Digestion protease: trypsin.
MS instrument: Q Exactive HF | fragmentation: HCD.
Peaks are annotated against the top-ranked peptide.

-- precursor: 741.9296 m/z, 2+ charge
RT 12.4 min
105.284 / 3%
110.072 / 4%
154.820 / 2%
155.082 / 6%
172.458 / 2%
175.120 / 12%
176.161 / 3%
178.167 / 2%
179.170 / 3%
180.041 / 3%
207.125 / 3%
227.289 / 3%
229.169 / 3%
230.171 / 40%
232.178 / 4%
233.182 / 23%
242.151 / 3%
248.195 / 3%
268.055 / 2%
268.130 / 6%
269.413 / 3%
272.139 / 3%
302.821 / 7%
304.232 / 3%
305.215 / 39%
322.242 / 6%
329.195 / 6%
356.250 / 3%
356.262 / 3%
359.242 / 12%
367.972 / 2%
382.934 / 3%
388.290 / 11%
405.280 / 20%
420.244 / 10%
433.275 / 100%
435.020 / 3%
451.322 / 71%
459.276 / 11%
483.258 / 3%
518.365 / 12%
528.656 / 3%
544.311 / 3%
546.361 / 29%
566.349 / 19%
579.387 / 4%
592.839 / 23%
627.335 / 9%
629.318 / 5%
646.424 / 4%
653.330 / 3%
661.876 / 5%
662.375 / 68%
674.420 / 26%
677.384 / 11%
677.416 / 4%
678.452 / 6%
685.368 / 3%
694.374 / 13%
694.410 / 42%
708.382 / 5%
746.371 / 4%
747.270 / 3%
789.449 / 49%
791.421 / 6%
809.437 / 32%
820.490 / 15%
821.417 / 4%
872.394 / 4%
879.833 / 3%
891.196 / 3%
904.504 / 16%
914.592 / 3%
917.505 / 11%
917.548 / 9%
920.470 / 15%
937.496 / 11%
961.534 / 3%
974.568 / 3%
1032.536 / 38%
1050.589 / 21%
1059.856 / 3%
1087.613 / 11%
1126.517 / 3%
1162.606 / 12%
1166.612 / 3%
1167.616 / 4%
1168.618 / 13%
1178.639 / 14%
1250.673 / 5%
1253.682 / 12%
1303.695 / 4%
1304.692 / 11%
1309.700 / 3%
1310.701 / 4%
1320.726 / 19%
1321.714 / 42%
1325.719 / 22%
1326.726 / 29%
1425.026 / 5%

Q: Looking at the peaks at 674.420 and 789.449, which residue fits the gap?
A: The gap is 115.029, which matches aspartate (D), residue mass 115.027.

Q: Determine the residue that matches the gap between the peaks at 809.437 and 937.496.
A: With a residue mass of 128.059, glutamine (Q) matches the gap of 128.059.

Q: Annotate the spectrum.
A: y1 at 451.322, y2 at 566.349, y3 at 694.410, y4 at 809.437, y5 at 937.496, y6 at 1050.589, b1 at 433.275, b2 at 546.361, b3 at 674.420, b4 at 789.449, b5 at 917.505, b6 at 1032.536, y3-NH3 at 677.384, y4-H2O at 791.421, y5-NH3 at 920.470, a1 at 405.280, a2 at 518.365, a3 at 646.424, LQ internal at 242.151, whole tag at 305.215

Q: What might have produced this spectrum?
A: (+304.21)-QLQDQDK(+304.21), 99%

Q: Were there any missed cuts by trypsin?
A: Missed sites: 0.